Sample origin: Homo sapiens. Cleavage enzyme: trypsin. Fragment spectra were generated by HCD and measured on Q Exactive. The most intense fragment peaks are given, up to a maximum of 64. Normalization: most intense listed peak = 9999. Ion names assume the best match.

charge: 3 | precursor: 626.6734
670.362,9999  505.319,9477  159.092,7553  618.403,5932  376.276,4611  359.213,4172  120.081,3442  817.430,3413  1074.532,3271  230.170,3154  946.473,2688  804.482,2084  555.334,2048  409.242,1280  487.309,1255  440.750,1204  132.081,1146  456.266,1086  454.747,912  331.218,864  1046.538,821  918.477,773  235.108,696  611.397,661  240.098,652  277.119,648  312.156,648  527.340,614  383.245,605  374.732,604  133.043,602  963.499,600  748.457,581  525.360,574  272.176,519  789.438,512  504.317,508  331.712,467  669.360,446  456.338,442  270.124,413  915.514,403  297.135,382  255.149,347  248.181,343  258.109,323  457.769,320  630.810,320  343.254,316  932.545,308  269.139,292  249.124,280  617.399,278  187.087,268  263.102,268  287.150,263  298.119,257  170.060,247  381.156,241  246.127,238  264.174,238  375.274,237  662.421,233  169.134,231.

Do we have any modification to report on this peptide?
Yes. To report: a TMT 6/10/11-plex tag on the N-terminus and a TMT 6/10/11-plex tag on K11.

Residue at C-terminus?
The residue is lysine (K).

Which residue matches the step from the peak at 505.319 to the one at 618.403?
The gap is 113.084, which matches leucine or isoleucine (L/I), residue mass 113.084.

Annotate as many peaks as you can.
376.28 y1 +K[TMT6plex]; 505.32 y2 +E; 618.40 y3 +I; 804.48 y4 +W; 932.55 y5 +Q; 359.21 b1 +[TMT6plex]-E; 456.27 b2 +P; 555.33 b3 +V; 670.36 b4 +D; 817.43 b5 +F; 946.47 b6 +E; 1074.53 b7 +Q; 487.31 y2-H2O; 915.51 y5-NH3; 457.77 y5-H2O²⁺; 331.22 a1; 527.34 a3; 789.44 a5; 918.48 a6; 1046.54 a7; 235.11 int(DF-CO); 240.10 int(EQ-H2O); 249.12 int(FE-CO); 258.11 int(EQ); 263.10 int(DF); 277.12 int(FE); 312.16 int(PVD); 120.08 imm(F); 159.09 imm(W); 230.17 tag ion

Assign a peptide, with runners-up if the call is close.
{"[TMT6plex]-EPVDFEQWIEK[TMT6plex]": "99%"}

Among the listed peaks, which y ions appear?
y1, y2, y3, y4 and y5.

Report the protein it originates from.
Intraflagellar transport protein 25 homolog (IFT25, Q9Y547), residues 81 to 91.

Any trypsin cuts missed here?
Missed sites: 0.

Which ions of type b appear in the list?
b1, b2, b3, b4, b5, b6 and b7.